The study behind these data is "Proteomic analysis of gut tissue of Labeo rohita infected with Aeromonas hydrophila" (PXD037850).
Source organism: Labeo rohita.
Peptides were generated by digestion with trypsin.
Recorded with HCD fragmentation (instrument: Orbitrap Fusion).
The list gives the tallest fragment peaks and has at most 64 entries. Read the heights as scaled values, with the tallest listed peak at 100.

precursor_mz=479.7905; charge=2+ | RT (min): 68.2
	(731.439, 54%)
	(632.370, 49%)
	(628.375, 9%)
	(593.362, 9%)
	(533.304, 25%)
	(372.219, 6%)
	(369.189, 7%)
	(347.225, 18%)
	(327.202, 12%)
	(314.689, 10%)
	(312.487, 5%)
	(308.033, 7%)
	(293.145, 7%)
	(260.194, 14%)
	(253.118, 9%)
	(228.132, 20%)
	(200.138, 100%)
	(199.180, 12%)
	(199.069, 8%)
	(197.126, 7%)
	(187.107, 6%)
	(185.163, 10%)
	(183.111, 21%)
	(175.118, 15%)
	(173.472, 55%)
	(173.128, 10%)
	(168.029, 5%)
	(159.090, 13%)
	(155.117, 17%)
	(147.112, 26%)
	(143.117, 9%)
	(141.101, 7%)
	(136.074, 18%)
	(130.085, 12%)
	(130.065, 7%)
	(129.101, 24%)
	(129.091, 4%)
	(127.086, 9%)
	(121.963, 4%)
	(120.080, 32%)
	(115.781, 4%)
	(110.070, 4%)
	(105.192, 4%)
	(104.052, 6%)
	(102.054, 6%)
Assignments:
y1	147.112
y2	260.194
y3	347.225
y4	533.304
y5	632.370
y6	731.439
b2	228.132
b3	327.202
y1-18	129.101
y1-17	130.085
a2	200.138
W immonium	159.090
Assignment: NLVVWSIK (confidence 0.99)
Modified residues: none
Precursor mass error: +1.8 ppm
Matched intensity: 51%
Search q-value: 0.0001
Measured neutral mass: 957.566 Da